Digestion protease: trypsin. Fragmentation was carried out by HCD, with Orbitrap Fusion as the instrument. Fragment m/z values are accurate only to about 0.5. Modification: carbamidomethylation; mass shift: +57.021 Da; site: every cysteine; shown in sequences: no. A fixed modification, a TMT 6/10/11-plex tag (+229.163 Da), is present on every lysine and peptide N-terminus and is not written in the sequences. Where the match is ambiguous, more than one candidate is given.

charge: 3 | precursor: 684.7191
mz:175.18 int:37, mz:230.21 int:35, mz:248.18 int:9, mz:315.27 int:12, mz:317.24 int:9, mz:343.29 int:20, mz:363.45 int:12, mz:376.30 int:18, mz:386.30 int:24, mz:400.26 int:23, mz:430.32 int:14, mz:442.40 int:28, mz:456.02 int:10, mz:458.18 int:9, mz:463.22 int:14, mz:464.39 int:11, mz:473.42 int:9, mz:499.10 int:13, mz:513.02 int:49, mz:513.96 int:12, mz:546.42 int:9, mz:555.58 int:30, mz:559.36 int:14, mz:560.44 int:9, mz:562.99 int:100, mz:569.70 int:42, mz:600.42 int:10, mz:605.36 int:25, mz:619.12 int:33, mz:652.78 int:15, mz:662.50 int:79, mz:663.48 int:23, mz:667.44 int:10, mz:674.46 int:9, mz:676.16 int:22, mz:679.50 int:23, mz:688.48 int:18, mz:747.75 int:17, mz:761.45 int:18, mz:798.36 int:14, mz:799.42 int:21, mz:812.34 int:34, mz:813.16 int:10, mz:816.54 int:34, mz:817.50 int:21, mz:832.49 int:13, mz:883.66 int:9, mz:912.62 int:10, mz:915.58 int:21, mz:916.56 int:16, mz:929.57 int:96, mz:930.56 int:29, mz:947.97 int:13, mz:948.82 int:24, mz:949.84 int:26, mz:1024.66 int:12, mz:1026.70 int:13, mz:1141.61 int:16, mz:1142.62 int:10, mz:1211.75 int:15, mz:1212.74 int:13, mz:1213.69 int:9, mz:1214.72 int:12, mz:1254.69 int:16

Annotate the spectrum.
- y1, 175.18
- y3, 317.24
- y4, 430.32
- y5, 559.36
- y6, 688.48
- y7, 816.54
- y8, 915.58
- y8^2+, 458.18
- b1, 343.29
- b4^2+, 363.45
- b6^2+, 456.02
- b7, 1024.66
- b7^2+, 513.02
- b8^2+, 569.70
- b9^2+, 619.12
- b11^2+, 747.75
- b12^2+, 812.34
- y7-NH3, 799.42
- y10-H2O^2+, 562.99
- a1, 315.27
- y7 iso1, 817.50

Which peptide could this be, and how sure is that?
- LRPEGQNLVQEELAAR, 99%

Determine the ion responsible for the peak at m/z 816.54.
The peak at m/z 816.54 is y7: the last 7 residues (QEELAAR), charge 1+.

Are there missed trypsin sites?
There are none.

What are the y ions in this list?
y1, y3, y4, y5, y6, y7 and y8.

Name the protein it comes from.
tRNA-dihydrouridine(47) synthase [NAD(P)(+)]-like (DUS3L, Q96G46), residues 184 to 199.